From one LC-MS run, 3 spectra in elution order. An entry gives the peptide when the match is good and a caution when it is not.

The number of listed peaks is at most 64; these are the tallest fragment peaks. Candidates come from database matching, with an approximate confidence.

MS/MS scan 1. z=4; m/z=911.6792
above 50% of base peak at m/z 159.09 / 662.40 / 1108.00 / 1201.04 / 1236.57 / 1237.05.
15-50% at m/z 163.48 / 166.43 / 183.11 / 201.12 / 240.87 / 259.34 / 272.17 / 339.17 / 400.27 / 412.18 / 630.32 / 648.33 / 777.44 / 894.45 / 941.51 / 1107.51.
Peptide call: EVQKYPNAELAWC(+57.02)QEEHKN(+0.98)QGYYDYVKPR
How sure: 0.60
Alternative assignments: EVQKYPNAELAWC(+57.02)QEEHKNQ(+0.98)GYYDYVKPR, 0.10; EVQKYPNAELAWC(+57.02)Q(+0.98)EEHKNQGYYDYVKPR, 0.10; EVQKYPNAELAWC(+57.02)QEEHKNQGYYDYVKPR with an M+1 precursor, 0.05
Ion assignments, taking the likeliest candidate: 159.09: imm W; 201.12: a2; 272.17: y2; 339.17: b3-H2O; 400.27: y3; 412.18: int. PNAE; 630.32: b5-H2O; 648.33: b5; 662.40: y5; 1108.00: y17^2; 1201.04: y18^2; 1236.57: y19^2

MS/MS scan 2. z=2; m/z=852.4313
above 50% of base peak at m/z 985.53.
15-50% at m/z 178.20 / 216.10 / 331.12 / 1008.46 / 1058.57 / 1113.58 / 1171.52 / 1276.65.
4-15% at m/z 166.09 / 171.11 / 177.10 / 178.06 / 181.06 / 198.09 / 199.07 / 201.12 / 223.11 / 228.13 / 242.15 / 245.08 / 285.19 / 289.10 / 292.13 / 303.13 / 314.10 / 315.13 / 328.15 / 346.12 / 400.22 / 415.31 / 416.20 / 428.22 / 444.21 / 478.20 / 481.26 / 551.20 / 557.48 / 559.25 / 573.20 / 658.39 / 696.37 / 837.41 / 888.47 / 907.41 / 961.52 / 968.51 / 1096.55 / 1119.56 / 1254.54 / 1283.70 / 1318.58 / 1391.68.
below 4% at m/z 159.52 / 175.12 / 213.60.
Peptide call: IGAADYQPTEQDILR(+14.02)
How sure: 0.70
Alternative assignments: IGAADYQPTEQD(+14.02)ILR, 0.15
The doubt is over which residue is modified.
Ion assignments, taking the likeliest candidate: 171.11: b2; 242.15: b3; 285.19: y2-NH3; 315.13: int. GAAD; 415.31: y3; 428.22: b5; 478.20: int. ADYQ; 658.39: y5; 888.47: y7; 968.51: y8-NH3; 985.53: y8; 1096.55: y9-NH3; 1113.58: y9; 1276.65: y10; 1391.68: y11

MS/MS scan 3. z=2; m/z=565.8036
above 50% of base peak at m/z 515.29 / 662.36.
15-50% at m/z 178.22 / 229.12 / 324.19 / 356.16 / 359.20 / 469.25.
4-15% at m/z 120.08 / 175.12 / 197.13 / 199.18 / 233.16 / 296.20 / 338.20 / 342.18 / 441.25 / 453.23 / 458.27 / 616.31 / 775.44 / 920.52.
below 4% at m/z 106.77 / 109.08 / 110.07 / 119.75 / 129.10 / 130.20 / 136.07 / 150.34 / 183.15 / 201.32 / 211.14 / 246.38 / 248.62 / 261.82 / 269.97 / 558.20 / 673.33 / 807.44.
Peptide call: C(+39.99)VLIFGVPSR
How sure: 0.70
Ion assignments: 120.08: imm F; 175.12: y1; 197.13: int. VP; 342.18: y3-NH3; 356.16: b3; 359.20: y3; 441.25: a4; 458.27: y4; 469.25: b4; 515.29: y5; 616.31: b5; 662.36: y6; 775.44: y7

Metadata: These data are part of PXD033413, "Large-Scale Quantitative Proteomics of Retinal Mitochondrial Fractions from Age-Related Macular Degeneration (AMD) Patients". Taxonomy: Homo sapiens. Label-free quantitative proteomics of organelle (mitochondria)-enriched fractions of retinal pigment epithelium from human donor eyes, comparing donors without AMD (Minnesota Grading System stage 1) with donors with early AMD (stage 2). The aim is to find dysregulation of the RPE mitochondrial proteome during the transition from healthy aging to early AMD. Experimental condition: material: retinal pigment epithelium, organelle-enriched fraction; clinical group: no AMD (Minnesota Grading System stage 1). The digest was prepared with trypsin. Run on Orbitrap Fusion Lumos.